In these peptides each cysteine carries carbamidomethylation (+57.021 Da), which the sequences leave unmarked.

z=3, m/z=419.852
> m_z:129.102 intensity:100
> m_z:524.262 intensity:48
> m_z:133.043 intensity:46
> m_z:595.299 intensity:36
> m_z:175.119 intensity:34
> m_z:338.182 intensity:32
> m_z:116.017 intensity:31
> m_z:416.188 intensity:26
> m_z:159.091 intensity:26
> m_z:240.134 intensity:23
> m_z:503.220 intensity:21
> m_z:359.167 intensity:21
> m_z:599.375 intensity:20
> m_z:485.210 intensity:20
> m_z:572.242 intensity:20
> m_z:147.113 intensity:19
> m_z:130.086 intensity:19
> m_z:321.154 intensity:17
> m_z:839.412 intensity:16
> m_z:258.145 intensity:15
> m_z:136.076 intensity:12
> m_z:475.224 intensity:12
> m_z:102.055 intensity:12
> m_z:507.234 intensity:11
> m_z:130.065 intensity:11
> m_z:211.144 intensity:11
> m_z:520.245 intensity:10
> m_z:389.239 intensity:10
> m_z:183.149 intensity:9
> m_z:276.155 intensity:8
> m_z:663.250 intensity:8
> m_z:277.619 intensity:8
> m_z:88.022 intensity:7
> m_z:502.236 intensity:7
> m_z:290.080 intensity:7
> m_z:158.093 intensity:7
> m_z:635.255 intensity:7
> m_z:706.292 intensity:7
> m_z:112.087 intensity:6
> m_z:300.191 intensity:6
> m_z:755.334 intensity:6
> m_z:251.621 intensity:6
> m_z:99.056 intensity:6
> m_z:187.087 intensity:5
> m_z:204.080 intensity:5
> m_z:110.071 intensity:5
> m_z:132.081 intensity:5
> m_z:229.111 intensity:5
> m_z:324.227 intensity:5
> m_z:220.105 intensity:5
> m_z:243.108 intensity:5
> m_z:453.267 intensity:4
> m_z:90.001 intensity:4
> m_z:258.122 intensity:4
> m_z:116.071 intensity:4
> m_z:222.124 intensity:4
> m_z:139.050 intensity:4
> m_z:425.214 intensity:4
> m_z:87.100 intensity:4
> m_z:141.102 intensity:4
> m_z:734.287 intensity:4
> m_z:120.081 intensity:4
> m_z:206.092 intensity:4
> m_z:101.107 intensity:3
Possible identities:
  RSDGSCAWYR | 0.99
Modifications: only the fixed ones
Molecular formula: C52H76N18O17S
Calculated mass: 1256.5357 Da
Share of listed intensity explained: 47%
Species: Homo sapiens
Order taken from the database: R1-D3
Marked peaks:
- 112.087: immonium R-17
- 133.043: immonium C(cam)
- 136.076: immonium Y
- 158.093: y1-17
- 159.091: immonium W
- 175.119: y1
- 243.108: b5-18^2
- 321.154: y2-17
- 338.182: y2
- 359.167: b3
- 416.188: b4
- 475.224: a5
- 485.210: b5-18
- 503.220: b5
- 507.234: y3-17
- 524.262: y3
- 595.299: y4
- 635.255: a6
- 663.250: b6
- 706.292: a7
- 734.287: b7
- 755.334: y5

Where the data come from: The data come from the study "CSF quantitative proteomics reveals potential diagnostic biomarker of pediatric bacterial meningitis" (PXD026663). The sample is from Homo sapiens. Experimental condition: material: cerebrospinal fluid. enzyme=trypsin. Measured on Q Exactive. Note that fragments of known charge are reported as if singly charged.